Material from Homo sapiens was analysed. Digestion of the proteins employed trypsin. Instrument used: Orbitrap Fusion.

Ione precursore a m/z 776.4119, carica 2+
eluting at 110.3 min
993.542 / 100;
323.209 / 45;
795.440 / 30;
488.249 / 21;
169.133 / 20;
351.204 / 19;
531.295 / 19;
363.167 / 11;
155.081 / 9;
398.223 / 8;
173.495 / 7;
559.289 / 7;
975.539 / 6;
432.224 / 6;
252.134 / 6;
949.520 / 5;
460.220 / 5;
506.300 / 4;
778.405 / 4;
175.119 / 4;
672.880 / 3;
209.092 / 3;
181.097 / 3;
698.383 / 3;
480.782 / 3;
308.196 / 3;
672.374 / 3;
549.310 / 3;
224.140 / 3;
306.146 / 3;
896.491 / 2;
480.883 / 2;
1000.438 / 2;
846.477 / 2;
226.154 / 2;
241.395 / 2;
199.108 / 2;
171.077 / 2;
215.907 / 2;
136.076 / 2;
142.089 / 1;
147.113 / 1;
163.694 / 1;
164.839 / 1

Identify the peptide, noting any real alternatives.
[-17.0265]-QPPGPVPTPPLPSER
Certainty: 0.99

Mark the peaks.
{"int PG": 155.081, "y1": 175.119, "a2": 181.097, "int PT": 199.108, "b2": 209.092, "int PPG": 252.134, "b3": 306.146, "int PPL": 308.196, "int PGPV": 351.204, "b4": 363.167, "y7++": 398.223, "a5": 432.224, "b5": 460.220, "y4": 488.249, "int PTPPL": 506.300, "a6": 531.295, "b6": 559.289, "y13++": 672.374, "y13++ M+1": 672.880, "y6": 698.383, "y7-NH3": 778.405, "y7": 795.440, "y8": 896.491, "y9-H2O": 975.539, "y9": 993.542}